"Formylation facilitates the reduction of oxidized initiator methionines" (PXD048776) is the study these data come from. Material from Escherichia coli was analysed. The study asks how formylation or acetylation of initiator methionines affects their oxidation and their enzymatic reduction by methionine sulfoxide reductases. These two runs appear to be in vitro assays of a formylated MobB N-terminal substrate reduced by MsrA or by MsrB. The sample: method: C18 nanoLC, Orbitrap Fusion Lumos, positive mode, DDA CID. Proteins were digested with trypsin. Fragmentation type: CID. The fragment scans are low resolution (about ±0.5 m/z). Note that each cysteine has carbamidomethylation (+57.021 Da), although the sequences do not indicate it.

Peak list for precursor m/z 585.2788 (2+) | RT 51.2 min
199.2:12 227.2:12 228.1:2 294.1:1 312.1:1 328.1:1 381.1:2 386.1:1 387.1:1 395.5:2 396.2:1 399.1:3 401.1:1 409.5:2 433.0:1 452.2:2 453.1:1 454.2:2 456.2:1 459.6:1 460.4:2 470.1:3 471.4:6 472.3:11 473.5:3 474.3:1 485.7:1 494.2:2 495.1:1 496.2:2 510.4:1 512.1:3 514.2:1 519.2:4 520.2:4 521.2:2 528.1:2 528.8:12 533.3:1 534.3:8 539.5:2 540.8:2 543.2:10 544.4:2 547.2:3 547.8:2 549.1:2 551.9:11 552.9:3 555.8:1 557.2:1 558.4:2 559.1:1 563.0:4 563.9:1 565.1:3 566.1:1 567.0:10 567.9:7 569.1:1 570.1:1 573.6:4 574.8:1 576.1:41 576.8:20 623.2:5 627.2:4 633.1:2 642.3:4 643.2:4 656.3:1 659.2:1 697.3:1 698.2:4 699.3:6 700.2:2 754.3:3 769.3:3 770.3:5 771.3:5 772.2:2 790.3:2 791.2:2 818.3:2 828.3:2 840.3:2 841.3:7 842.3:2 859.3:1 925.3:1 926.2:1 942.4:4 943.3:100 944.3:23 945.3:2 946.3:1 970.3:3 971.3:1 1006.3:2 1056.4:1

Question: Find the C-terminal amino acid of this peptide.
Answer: Lysine, symbol K.

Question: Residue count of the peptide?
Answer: Length: 10 residues.

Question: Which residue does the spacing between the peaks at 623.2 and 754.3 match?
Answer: Difference 131.1, in line with methionine (M) (residue mass 131.0).

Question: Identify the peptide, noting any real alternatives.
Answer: QVTSMEEAFK, 99%

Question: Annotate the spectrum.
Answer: p-H2O^2+ = 576.1, y7 = 841.3, y5 = 623.2, y8 = 942.4, b4-NH3 = 399.1, b5 = 547.2, y6 = 754.3, y4 = 494.2, y7 M+1 = 842.3, b9-NH3 = 1006.3

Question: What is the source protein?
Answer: Putative carbamoyltransferase YgeW (ygeW, Q8X6C0), residues 253 to 262 (other genes whose proteins hold it: 1).

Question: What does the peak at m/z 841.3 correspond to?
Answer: The m/z 841.3 peak is y7, meaning the last 7 residues (SMEEAFK), charge 1+.

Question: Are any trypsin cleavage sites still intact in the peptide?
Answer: No.